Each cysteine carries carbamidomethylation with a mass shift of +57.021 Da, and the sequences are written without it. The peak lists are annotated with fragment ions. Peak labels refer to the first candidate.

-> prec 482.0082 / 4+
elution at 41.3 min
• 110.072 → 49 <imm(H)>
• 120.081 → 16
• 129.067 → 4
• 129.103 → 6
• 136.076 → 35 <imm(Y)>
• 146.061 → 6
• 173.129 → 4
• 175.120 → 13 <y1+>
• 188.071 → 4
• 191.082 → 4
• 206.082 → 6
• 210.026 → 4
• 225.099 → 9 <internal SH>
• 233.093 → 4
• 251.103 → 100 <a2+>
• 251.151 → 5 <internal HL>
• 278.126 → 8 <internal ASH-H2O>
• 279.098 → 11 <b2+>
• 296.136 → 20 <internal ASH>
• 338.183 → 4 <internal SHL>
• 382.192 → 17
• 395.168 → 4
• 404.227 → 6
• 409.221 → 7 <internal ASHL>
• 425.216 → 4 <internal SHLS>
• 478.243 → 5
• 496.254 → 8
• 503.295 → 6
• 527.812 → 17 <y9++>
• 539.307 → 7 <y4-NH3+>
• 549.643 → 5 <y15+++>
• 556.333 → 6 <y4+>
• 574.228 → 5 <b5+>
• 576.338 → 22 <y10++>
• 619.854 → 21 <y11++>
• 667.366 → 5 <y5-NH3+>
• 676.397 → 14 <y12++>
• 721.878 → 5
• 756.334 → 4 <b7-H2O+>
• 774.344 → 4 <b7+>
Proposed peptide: DYASHLSPGSIIQPQRR
Reliability: good, 90%
Chemical formula: C83H133N27O26; Mass error: +6.3 ppm; Explained intensity: 78%; Source protein: Nuclear receptor corepressor 2 (NCOR2, Q9Y618); Location: 48-64; Neutral mass: 1924.004 Da

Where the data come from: Derived from Homo sapiens. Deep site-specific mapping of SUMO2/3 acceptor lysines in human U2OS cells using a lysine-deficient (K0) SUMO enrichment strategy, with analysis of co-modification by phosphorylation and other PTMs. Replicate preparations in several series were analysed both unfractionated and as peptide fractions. Sample details: strain: U2OS; material: cells; method: Q Exactive HF; fraction: F3. The proteins had been digested by trypsin. Ions fragmented via HCD.